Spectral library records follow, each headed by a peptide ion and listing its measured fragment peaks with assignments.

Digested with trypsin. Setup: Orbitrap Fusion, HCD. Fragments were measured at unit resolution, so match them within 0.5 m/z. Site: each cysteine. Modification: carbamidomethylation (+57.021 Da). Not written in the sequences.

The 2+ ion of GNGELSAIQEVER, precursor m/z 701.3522
129.07, 86
136.05, 190
172.09, 108 [b2]
175.10, 138 [y1]
185.16, 102
187.06, 189
201.15, 82 [a3]
207.12, 250
229.11, 158 [b3]
235.14, 126
244.12, 112
251.12, 139
272.14, 88
279.07, 135
284.14, 100
304.23, 91 [y2]
313.11, 151
340.15, 121 [b4-H2O]
341.14, 235 [b4-NH3]
350.15, 338
351.13, 148
358.15, 149 [b4]
403.25, 104 [y3]
408.24, 107
426.20, 86
454.34, 139
481.33, 92
517.23, 159
532.29, 139 [y4]
533.34, 100
579.37, 87
595.64, 121
606.40, 152
607.48, 228
660.36, 406 [y5]
661.26, 100 [y5 13C]
683.65, 151
692.07, 119
735.35, 153
736.39, 115
773.42, 408 [y6]
774.40, 92 [y6 13C]
815.39, 119
820.89, 83
822.50, 219
823.41, 315
824.42, 130
844.53, 558 [y7]
845.49, 123 [y7 13C]
931.49, 1000 [y8]
932.50, 334 [y8 13C]
939.48, 96
951.44, 204
952.45, 402
953.44, 188
961.58, 114
1044.57, 529 [y9]
1045.61, 155 [y9 13C]
1051.51, 127
1166.55, 198
1167.51, 117
1173.65, 101 [y10]
1190.61, 126
1230.53, 116 [y11]
Assignment confidence: 99%

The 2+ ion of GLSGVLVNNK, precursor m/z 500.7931
129.05, 416 [y1-H2O]
130.06, 147
136.10, 728
143.06, 1000 [a2]
147.06, 246 [y1]
169.04, 197
171.07, 390 [b2]
173.09, 188
175.12, 215
183.10, 145
185.09, 230
186.02, 497
187.08, 197
199.08, 208
201.09, 139
213.10, 216
216.09, 141
217.11, 219
228.14, 132
233.05, 142
234.11, 156
244.12, 355
258.14, 176 [b3]
261.15, 221 [y2]
278.13, 169
297.11, 144 [b4-H2O]
299.17, 288
306.12, 135
312.19, 175
341.18, 158
357.26, 148
368.22, 133
371.27, 157
375.19, 443 [y3]
386.22, 232
387.39, 818
414.14, 136 [b5]
441.10, 227
442.63, 322
474.33, 474 [y4]
482.34, 145
483.34, 271
491.50, 190
492.22, 237
526.78, 358
561.33, 143
562.41, 136
587.34, 797 [y5]
588.34, 277 [y5 13C]
602.35, 359
603.36, 168
634.30, 186
639.94, 164
686.48, 220 [y6]
687.42, 150
701.40, 374
702.42, 191
743.48, 311 [y7]
744.37, 208
773.47, 623
774.37, 413
814.57, 137
830.48, 684 [y8]
831.46, 381 [y8 13C]
Assignment confidence: 99%